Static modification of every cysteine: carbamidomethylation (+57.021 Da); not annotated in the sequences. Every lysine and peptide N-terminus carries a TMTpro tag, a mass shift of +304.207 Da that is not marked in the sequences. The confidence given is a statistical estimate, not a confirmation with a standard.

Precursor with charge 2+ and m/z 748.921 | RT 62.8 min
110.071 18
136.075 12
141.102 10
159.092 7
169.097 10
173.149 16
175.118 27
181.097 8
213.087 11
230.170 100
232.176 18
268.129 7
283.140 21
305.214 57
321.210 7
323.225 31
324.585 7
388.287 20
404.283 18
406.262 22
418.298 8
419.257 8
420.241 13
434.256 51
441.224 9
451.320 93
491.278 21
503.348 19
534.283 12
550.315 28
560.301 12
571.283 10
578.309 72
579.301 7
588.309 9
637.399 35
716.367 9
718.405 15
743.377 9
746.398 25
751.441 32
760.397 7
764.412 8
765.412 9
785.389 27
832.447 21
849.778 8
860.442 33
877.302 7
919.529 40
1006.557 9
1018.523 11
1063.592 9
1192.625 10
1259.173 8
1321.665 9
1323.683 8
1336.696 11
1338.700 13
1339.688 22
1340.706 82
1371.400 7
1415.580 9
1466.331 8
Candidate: EGSPANWK [0.99]
Modified residues: only the fixed ones
Formula: C55[13C]14H107N13[15N]4O19
Monoisotopic mass: 1495.8280 Da
Share of listed intensity explained: 46%
Bonds covered: 6 of 7
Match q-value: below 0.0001
Protein's organism: Mus musculus
Order not shown by the fragments: P4-A5
Peak labels: 451.320 is y1, 578.309 is b3, 305.214 is cleaved tag, 434.256 is b1, 919.529 is y5, 637.399 is y2, 860.442 is b6, 751.441 is y3, 550.315 is a3, 746.398 is b5, 406.262 is a1, 832.447 is a6, 283.140 is int(PAN), 491.278 is b2, 718.405 is a5, 560.301 is b3-H2O, 1063.592 is y7, 1006.557 is y6, 159.092 is imm. W

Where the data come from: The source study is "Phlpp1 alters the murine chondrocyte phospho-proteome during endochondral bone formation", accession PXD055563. Sample from Mus musculus. Conditions of this sample: material: chondrocytes; extract: total protein (unenriched); fraction: 05. The proteins had been digested by trypsin. The instrument in this experiment was Orbitrap Fusion Lumos.